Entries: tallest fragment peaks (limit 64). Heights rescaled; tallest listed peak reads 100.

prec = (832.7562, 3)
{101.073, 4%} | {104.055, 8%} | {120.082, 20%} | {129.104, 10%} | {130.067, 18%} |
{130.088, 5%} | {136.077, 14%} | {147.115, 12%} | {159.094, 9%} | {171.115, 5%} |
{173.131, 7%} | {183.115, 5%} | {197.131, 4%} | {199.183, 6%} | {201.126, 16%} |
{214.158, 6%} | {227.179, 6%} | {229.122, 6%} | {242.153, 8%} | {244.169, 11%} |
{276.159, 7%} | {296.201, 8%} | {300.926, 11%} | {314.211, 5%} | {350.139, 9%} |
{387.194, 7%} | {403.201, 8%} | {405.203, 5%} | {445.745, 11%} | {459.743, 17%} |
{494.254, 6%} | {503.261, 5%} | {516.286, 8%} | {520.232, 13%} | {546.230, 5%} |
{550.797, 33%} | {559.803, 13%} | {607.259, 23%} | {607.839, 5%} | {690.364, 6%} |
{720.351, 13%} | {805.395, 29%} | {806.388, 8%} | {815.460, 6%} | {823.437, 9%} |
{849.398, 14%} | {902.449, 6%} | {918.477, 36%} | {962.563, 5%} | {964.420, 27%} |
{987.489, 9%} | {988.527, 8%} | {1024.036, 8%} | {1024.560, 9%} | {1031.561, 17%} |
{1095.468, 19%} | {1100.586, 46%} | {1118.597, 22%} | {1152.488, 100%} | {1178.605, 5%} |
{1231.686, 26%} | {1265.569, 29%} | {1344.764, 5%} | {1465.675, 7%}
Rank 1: YRELQDIISILGMDELSDEEK (0.99)
PTMs: none
Calculated mass: 2495.2101 Da
Precursor error: +14.7 ppm
Backbone bonds with an ion: 16 of 20
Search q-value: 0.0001
Residues whose order the peaks leave open: Y1-Q5
Peaks accounted for:
147.12 → y1
276.16 → y2
405.20 → y3
520.23 → y4
607.26 → y5
720.35 → y6
849.40 → y7
964.42 → y8
1095.47 → y9
1152.49 → y10
1265.57 → y11
690.36 → b5
805.40 → b6
403.20 → b6 2+
918.48 → b7
459.74 → b7 2+
1031.56 → b8
516.29 → b8 2+
1118.60 → b9
559.80 → b9 2+
1231.69 → b10
1344.76 → b11
129.10 → y1-H2O
130.09 → y1-NH3
387.19 → y3-H2O
1100.59 → b9-H2O
550.80 → b9-H2O 2+
171.12 → LG internal
173.13 → IS-CO internal
183.12 → IS-H2O internal
199.18 → II-CO internal
201.13 → IS internal
214.16 → LQ-CO internal
227.18 → II internal
229.12 → DI internal
242.15 → LQ internal
296.20 → IIS-H2O internal
314.21 → IIS internal
101.07 → imm Q
104.06 → imm M
136.08 → imm Y

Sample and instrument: Conditions of this sample: material: bacterial cells; medium: meat simulation medium; time: exponential growth phase. Digestion enzyme: trypsin. Note that the data were acquired on Q Exactive HF-X with HCD fragmentation.